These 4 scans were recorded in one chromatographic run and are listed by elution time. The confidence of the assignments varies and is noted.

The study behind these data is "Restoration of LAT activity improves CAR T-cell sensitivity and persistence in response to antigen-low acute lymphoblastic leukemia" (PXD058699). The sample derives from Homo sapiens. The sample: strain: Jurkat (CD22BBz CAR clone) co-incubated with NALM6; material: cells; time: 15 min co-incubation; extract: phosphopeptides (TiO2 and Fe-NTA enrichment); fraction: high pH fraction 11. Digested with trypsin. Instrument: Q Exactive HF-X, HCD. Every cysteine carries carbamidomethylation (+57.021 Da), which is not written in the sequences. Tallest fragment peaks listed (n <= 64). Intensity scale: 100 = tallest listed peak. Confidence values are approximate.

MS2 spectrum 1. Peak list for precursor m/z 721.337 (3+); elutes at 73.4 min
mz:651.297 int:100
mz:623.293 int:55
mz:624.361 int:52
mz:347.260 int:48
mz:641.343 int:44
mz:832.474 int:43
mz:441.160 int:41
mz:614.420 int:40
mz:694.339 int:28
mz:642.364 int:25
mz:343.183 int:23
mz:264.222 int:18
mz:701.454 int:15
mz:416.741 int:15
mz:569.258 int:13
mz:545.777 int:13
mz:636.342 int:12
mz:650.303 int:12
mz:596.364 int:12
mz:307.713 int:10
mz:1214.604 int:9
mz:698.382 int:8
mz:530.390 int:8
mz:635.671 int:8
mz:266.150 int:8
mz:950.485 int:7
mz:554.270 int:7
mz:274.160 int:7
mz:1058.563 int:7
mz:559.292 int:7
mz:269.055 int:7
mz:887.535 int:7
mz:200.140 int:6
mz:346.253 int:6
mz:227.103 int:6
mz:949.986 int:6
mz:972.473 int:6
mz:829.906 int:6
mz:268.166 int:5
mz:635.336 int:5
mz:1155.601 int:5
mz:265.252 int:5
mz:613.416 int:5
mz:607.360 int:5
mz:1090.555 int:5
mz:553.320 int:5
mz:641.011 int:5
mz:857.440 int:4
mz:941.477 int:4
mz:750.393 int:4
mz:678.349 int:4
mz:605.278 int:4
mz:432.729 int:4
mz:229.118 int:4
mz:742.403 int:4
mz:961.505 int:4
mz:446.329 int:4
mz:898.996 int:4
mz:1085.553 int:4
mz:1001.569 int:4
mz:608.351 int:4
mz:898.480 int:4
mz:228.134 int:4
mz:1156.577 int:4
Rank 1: TS[Phospho]PLK[Label:2H(4)]DNPS[Phospho]PEPQLDDIK[Label:2H(4)]
Reliability: leaning, 70%
Close rivals: T[Phospho]SPLK[Label:2H(4)]DNPS[Phospho]PEPQLDDIK[Label:2H(4)] (doubtful, 10%)
Explained peaks (top candidate):
mz:651.297 int:100 <?>
mz:623.293 int:55 <?>
mz:624.361 int:52 <?>
mz:347.260 int:48 <?>
mz:641.343 int:44 <?>
mz:832.474 int:43 <y7>
mz:441.160 int:41 <?>
mz:614.420 int:40 <?>
mz:694.339 int:28 <?>
mz:642.364 int:25 <?>
mz:343.183 int:23 <?>
mz:264.222 int:18 <y2>
mz:701.454 int:15 <?>
mz:416.741 int:15 <y7++>
mz:569.258 int:13 <?>
mz:545.777 int:13 <?>
mz:636.342 int:12 <?>
mz:650.303 int:12 <?>
mz:596.364 int:12 <?>
mz:307.713 int:10 <?>
mz:1214.604 int:9 <?>
mz:698.382 int:8 <?>
mz:530.390 int:8 <?>
mz:635.671 int:8 <?>
mz:266.150 int:8 <?>
mz:950.485 int:7 <?>
mz:554.270 int:7 <?>
mz:274.160 int:7 <?>
mz:1058.563 int:7 <y9>
mz:559.292 int:7 <?>
mz:269.055 int:7 <b2>
mz:887.535 int:7 <?>
mz:200.140 int:6 <?>
mz:346.253 int:6 <?>
mz:227.103 int:6 <?>
mz:949.986 int:6 <?>
mz:972.473 int:6 <?>
mz:829.906 int:6 <?>
mz:268.166 int:5 <?>
mz:635.336 int:5 <?>
mz:1155.601 int:5 <?>
mz:265.252 int:5 <?>
mz:613.416 int:5 <?>
mz:607.360 int:5 <y5>
mz:1090.555 int:5 <?>
mz:553.320 int:5 <?>
mz:641.011 int:5 <?>
mz:857.440 int:4 <?>
mz:941.477 int:4 <?>
mz:750.393 int:4 <?>
mz:678.349 int:4 <?>
mz:605.278 int:4 <?>
mz:432.729 int:4 <?>
mz:229.118 int:4 <?>
mz:742.403 int:4 <b7-H3PO4>
mz:961.505 int:4 <y8>
mz:446.329 int:4 <?>
mz:898.996 int:4 <?>
mz:1085.553 int:4 <?>
mz:1001.569 int:4 <?>
mz:608.351 int:4 <?>
mz:898.480 int:4 <y16-H3PO4++>
mz:228.134 int:4 <?>
mz:1156.577 int:4 <?>

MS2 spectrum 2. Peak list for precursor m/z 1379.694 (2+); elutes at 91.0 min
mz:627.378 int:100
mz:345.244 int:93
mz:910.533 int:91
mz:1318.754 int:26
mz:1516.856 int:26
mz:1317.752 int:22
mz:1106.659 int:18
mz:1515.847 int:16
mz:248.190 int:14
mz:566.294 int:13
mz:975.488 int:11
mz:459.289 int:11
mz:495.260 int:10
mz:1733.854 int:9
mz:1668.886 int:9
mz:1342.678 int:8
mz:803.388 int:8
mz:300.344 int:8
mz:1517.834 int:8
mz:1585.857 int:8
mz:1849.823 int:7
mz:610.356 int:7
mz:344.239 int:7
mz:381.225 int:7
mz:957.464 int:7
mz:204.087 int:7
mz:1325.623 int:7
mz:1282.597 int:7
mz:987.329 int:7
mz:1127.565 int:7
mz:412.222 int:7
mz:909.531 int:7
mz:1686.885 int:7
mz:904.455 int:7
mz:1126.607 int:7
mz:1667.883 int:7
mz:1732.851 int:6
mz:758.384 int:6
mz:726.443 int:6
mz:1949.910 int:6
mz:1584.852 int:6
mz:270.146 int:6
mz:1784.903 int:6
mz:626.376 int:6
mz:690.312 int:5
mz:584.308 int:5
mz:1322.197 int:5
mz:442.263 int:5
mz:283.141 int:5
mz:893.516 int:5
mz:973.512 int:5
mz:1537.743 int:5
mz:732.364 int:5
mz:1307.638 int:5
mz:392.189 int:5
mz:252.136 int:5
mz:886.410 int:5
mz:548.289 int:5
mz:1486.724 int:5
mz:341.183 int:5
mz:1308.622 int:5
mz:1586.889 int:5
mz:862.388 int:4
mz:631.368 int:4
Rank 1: YDIPATAATATS[Phospho]PTPNPVPSVPANPPK[Label:2H(4)]
Reliability: fairly confident, 90%
Close rivals: YDIPATAATAT[Phospho]SPTPNPVPSVPANPPK[Label:2H(4)] (doubtful, 5%)
Explained peaks (top candidate):
mz:627.378 int:100 <y6>
mz:345.244 int:93 <y3>
mz:910.533 int:91 <y9>
mz:1318.754 int:26 <y13 M+1>
mz:1516.856 int:26 <y15 M+1>
mz:1317.752 int:22 <y13>
mz:1106.659 int:18 <y11>
mz:1515.847 int:16 <y15>
mz:248.190 int:14 <y2>
mz:566.294 int:13 <internal PSVPAN>
mz:975.488 int:11 <b10>
mz:459.289 int:11 <y4>
mz:495.260 int:10 <?>
mz:1733.854 int:9 <?>
mz:1668.886 int:9 <?>
mz:1342.678 int:8 <?>
mz:803.388 int:8 <b8>
mz:300.344 int:8 <?>
mz:1517.834 int:8 <?>
mz:1585.857 int:8 <y16-H3PO4 M+1>
mz:1849.823 int:7 <?>
mz:610.356 int:7 <y6-NH3>
mz:344.239 int:7 <?>
mz:381.225 int:7 <?>
mz:957.464 int:7 <b10-H2O>
mz:204.087 int:7 <?>
mz:1325.623 int:7 <?>
mz:1282.597 int:7 <?>
mz:987.329 int:7 <?>
mz:1127.565 int:7 <?>
mz:412.222 int:7 <internal PATAA>
mz:909.531 int:7 <?>
mz:1686.885 int:7 <?>
mz:904.455 int:7 <b9>
mz:1126.607 int:7 <?>
mz:1667.883 int:7 <?>
mz:1732.851 int:6 <?>
mz:758.384 int:6 <?>
mz:726.443 int:6 <y7>
mz:1949.910 int:6 <?>
mz:1584.852 int:6 <y16-H3PO4>
mz:270.146 int:6 <internal PAT>
mz:1784.903 int:6 <?>
mz:626.376 int:6 <?>
mz:690.312 int:5 <?>
mz:584.308 int:5 <?>
mz:1322.197 int:5 <?>
mz:442.263 int:5 <y4-NH3>
mz:283.141 int:5 <internal PAN>
mz:893.516 int:5 <y9-NH3>
mz:973.512 int:5 <?>
mz:1537.743 int:5 <?>
mz:732.364 int:5 <b7>
mz:1307.638 int:5 <?>
mz:392.189 int:5 <b3>
mz:252.136 int:5 <internal PAT-H2O>
mz:886.410 int:5 <?>
mz:548.289 int:5 <?>
mz:1486.724 int:5 <?>
mz:341.183 int:5 <internal PATA>
mz:1308.622 int:5 <?>
mz:1586.889 int:5 <?>
mz:862.388 int:4 <?>
mz:631.368 int:4 <?>

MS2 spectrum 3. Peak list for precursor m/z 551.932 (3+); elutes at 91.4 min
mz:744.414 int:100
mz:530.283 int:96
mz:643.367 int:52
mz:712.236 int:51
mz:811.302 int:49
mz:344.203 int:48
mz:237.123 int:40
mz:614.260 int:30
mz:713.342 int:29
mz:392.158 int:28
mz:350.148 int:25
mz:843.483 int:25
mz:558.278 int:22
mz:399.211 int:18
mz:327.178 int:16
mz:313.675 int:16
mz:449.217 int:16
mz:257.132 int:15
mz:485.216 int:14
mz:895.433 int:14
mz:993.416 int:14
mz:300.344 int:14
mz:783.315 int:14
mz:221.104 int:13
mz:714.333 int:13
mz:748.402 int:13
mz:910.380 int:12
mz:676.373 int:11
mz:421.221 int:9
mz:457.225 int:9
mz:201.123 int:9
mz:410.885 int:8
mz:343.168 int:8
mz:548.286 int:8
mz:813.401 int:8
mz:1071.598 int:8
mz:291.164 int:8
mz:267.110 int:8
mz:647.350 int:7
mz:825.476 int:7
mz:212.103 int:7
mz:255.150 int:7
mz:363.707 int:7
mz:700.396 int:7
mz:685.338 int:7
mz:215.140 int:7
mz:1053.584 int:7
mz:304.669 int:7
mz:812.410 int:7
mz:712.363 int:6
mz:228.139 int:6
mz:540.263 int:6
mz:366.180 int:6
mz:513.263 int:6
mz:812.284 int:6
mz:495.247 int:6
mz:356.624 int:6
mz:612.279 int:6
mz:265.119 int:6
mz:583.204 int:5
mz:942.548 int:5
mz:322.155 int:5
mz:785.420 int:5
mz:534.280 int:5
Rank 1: TYT[Phospho]HEVVTLWYR[Label:13C(6)]
Reliability: leaning, 75%
Close rivals: T[Phospho]YTHEVVTLWYR[Label:13C(6)] (doubtful, 20%)
Explained peaks (top candidate):
mz:744.414 int:100 <y5>
mz:530.283 int:96 <y3>
mz:643.367 int:52 <y4>
mz:712.236 int:51 <b5>
mz:811.302 int:49 <b6>
mz:344.203 int:48 <y2>
mz:237.123 int:40 <a2>
mz:614.260 int:30 <b5-H3PO4>
mz:713.342 int:29 <?>
mz:392.158 int:28 <?>
mz:350.148 int:25 <internal WY>
mz:843.483 int:25 <y6>
mz:558.278 int:22 <?>
mz:399.211 int:18 <?>
mz:327.178 int:16 <y2-NH3>
mz:313.675 int:16 <y4-NH3++>
mz:449.217 int:16 <?>
mz:257.132 int:15 <y3-NH3++>
mz:485.216 int:14 <b4-H3PO4>
mz:895.433 int:14 <?>
mz:993.416 int:14 <b8-H2O>
mz:300.344 int:14 <?>
mz:783.315 int:14 <a6>
mz:221.104 int:13 <?>
mz:714.333 int:13 <?>
mz:748.402 int:13 <?>
mz:910.380 int:12 <b7>
mz:676.373 int:11 <?>
mz:421.221 int:9 <?>
mz:457.225 int:9 <b8-H3PO4++>
mz:201.123 int:9 <internal VT>
mz:410.885 int:8 <?>
mz:343.168 int:8 <?>
mz:548.286 int:8 <?>
mz:813.401 int:8 <?>
mz:1071.598 int:8 <y8>
mz:291.164 int:8 <?>
mz:267.110 int:8 <internal HE>
mz:647.350 int:7 <?>
mz:825.476 int:7 <y6-H2O>
mz:212.103 int:7 <?>
mz:255.150 int:7 <?>
mz:363.707 int:7 <y5-H2O++>
mz:700.396 int:7 <?>
mz:685.338 int:7 <?>
mz:215.140 int:7 <internal TL>
mz:1053.584 int:7 <y8-H2O>
mz:304.669 int:7 <?>
mz:812.410 int:7 <?>
mz:712.363 int:6 <?>
mz:228.139 int:6 <?>
mz:540.263 int:6 <?>
mz:366.180 int:6 <internal HEV>
mz:513.263 int:6 <?>
mz:812.284 int:6 <?>
mz:495.247 int:6 <?>
mz:356.624 int:6 <b5++>
mz:612.279 int:6 <?>
mz:265.119 int:6 <b2>
mz:583.204 int:5 <?>
mz:942.548 int:5 <y7>
mz:322.155 int:5 <internal WY-CO>
mz:785.420 int:5 <?>
mz:534.280 int:5 <?>

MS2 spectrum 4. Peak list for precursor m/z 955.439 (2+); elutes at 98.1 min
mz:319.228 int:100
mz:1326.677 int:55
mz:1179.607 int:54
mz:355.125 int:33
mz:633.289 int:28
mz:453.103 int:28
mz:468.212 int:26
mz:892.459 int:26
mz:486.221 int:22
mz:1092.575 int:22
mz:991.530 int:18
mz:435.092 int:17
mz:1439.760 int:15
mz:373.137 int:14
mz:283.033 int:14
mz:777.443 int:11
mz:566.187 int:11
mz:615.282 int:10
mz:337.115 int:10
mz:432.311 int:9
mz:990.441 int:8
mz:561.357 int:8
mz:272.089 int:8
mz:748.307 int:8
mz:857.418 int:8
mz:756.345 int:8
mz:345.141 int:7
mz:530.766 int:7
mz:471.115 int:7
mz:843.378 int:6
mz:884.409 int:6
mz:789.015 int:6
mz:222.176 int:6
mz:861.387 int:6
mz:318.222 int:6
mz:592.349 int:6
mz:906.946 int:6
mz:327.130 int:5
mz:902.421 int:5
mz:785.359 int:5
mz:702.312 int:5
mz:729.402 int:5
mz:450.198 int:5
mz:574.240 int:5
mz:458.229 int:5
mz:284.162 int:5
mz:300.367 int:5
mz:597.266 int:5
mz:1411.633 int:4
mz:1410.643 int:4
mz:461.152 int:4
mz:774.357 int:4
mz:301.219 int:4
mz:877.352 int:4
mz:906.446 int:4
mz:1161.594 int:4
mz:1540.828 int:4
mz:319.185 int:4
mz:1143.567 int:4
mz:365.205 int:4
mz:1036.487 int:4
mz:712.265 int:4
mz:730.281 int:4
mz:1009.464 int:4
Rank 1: S[Phospho]DSTLFSTVDTDEIPAK[Label:2H(4)]
Reliability: fairly confident, 85%
Close rivals: SDS[Phospho]TLFSTVDTDEIPAK[Label:2H(4)] (doubtful, 15%)
Explained peaks (top candidate):
mz:319.228 int:100 <y3>
mz:1326.677 int:55 <y12>
mz:1179.607 int:54 <y11>
mz:355.125 int:33 <?>
mz:633.289 int:28 <b6-H3PO4>
mz:453.103 int:28 <b4-H2O>
mz:468.212 int:26 <?>
mz:892.459 int:26 <y8>
mz:486.221 int:22 <b5-H3PO4>
mz:1092.575 int:22 <y10>
mz:991.530 int:18 <y9>
mz:435.092 int:17 <?>
mz:1439.760 int:15 <y13>
mz:373.137 int:14 <b4-H3PO4>
mz:283.033 int:14 <b2>
mz:777.443 int:11 <?>
mz:566.187 int:11 <b5-H2O>
mz:615.282 int:10 <?>
mz:337.115 int:10 <?>
mz:432.311 int:9 <y4>
mz:990.441 int:8 <?>
mz:561.357 int:8 <y5>
mz:272.089 int:8 <b3-H3PO4>
mz:748.307 int:8 <?>
mz:857.418 int:8 <?>
mz:756.345 int:8 <?>
mz:345.141 int:7 <?>
mz:530.766 int:7 <?>
mz:471.115 int:7 <b4>
mz:843.378 int:6 <?>
mz:884.409 int:6 <?>
mz:789.015 int:6 <?>
mz:222.176 int:6 <y2>
mz:861.387 int:6 <?>
mz:318.222 int:6 <?>
mz:592.349 int:6 <?>
mz:906.946 int:6 <precursor-H3PO4++ M+1>
mz:327.130 int:5 <?>
mz:902.421 int:5 <?>
mz:785.359 int:5 <?>
mz:702.312 int:5 <?>
mz:729.402 int:5 <?>
mz:450.198 int:5 <?>
mz:574.240 int:5 <?>
mz:458.229 int:5 <?>
mz:284.162 int:5 <?>
mz:300.367 int:5 <?>
mz:597.266 int:5 <?>
mz:1411.633 int:4 <?>
mz:1410.643 int:4 <?>
mz:461.152 int:4 <internal DTDE>
mz:774.357 int:4 <?>
mz:301.219 int:4 <y3-H2O>
mz:877.352 int:4 <?>
mz:906.446 int:4 <precursor-H3PO4++>
mz:1161.594 int:4 <y11-H2O>
mz:1540.828 int:4 <?>
mz:319.185 int:4 <?>
mz:1143.567 int:4 <?>
mz:365.205 int:4 <?>
mz:1036.487 int:4 <?>
mz:712.265 int:4 <?>
mz:730.281 int:4 <?>
mz:1009.464 int:4 <?>